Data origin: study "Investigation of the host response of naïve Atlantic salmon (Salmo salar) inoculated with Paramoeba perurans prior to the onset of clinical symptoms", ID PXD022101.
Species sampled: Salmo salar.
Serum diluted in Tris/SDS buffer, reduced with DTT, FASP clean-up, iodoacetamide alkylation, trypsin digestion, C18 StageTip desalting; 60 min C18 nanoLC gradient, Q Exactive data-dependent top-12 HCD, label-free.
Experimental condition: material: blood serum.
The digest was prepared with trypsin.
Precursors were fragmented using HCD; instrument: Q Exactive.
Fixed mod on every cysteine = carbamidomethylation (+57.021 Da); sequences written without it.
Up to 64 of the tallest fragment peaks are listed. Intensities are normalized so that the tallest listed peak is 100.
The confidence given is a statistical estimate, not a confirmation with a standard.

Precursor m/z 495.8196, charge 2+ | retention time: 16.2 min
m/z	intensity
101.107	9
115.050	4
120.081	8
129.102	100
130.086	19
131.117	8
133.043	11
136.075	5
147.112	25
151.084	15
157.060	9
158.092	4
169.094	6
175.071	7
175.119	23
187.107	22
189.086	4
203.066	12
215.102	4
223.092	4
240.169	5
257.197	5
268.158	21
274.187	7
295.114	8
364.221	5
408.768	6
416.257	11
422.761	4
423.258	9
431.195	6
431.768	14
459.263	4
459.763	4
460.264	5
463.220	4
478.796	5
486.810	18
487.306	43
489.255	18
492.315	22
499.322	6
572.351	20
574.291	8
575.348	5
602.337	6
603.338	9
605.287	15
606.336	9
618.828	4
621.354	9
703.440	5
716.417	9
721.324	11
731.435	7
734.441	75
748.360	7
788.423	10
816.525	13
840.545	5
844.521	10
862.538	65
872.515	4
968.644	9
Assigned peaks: none
ID: unknown
Neutral mass: 989.625 Da